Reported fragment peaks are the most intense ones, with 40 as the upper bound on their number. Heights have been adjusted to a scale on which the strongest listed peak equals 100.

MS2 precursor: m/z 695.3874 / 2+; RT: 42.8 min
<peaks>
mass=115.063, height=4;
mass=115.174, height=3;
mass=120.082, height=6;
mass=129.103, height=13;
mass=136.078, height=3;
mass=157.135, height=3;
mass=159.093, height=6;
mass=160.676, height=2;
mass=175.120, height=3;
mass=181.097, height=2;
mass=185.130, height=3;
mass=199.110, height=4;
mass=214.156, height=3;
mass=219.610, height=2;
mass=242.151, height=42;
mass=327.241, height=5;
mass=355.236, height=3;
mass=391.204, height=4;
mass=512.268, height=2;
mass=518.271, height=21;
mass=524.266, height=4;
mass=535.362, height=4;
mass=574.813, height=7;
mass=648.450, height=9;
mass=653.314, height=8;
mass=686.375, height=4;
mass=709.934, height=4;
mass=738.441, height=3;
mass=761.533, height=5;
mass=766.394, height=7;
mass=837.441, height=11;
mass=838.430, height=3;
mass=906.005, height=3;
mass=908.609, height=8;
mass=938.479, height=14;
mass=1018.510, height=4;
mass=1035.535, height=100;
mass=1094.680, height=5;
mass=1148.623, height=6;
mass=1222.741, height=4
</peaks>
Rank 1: AGILPTALEFMAR
Confidence in the match: 0.99
Modifications: none
Elemental formula: C63H104N16O17S
Monoisotopic mass: 1388.7486 Da
Share of listed intensity explained: 75%
Bond coverage: 8 of 12
Residues the ladder does not order: A1-I3, F10-A12
Fragment assignments:
120.082: immonium F
157.135: internal AL-CO
175.120: y(1)
181.097: internal PT-H2O
185.130: internal AL
199.110: internal PT
214.156: a(3)
242.151: b(3)
327.241: a(4)
355.236: b(4)
518.271: y(9)²⁺
524.266: y(4)
574.813: y(10)²⁺
653.314: y(5)
686.375: precursor-H2O²⁺
766.394: y(6)
837.441: y(7)
938.479: y(8)
1018.510: y(9)-NH3
1035.535: y(9)
1148.623: y(10)

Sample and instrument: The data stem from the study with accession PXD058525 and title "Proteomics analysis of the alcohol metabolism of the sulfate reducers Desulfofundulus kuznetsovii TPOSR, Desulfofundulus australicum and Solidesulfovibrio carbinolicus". Enzyme used for proteolysis: trypsin. The mass spectrometer used was Orbitrap Exploris 480, with HCD as the fragmentation method.